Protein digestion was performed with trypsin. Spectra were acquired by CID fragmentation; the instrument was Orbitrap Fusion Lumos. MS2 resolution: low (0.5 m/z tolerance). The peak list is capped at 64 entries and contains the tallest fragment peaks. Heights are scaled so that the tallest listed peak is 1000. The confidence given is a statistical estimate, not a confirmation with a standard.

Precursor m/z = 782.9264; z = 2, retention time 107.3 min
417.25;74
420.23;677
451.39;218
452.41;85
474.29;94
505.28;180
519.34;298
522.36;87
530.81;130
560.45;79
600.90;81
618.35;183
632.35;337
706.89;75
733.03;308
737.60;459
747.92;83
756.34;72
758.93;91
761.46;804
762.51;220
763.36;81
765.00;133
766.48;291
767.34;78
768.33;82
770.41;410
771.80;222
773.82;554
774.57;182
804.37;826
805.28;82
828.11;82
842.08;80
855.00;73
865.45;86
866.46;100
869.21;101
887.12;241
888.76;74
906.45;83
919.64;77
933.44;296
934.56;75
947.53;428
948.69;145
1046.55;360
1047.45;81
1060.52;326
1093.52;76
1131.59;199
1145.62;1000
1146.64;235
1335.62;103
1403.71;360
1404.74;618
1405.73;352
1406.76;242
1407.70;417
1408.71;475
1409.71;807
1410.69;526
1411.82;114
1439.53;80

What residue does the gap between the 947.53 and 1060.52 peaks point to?
Measured gap 112.99 versus residue mass 113.08: a match to leucine or isoleucine (L/I).

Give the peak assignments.
417.25 (y3-NH3) | 420.23 (b1) | 505.28 (y4) | 519.34 (b2) | 618.35 (y5) | 632.35 (b3) | 761.46 (b4) | 762.51 (b4 M+1) | 773.82 (p-H2O(2+)) | 804.37 (y6) | 805.28 (y6 M+1) | 919.64 (a5) | 933.44 (y7) | 934.56 (y7 M+1) | 947.53 (b5) | 948.69 (b5 M+1) | 1046.55 (y8) | 1047.45 (y8 M+1) | 1060.52 (b6) | 1131.59 (b7) | 1145.62 (y9) | 1146.64 (y9 M+1)

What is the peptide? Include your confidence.
[+304.2071]-DVLEWIAC[+57.0215]VR
Estimated confidence: near certain, 99%

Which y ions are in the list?
y4, y5, y6, y7, y8 and y9.

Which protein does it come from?
Prolyl endopeptidase (PREP, P48147), residues 336 to 345.

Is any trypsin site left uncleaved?
Missed sites: 0.

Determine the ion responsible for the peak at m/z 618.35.
The ion y5 accounts for m/z 618.35: the last 5 residues (IACVR), charge 1+.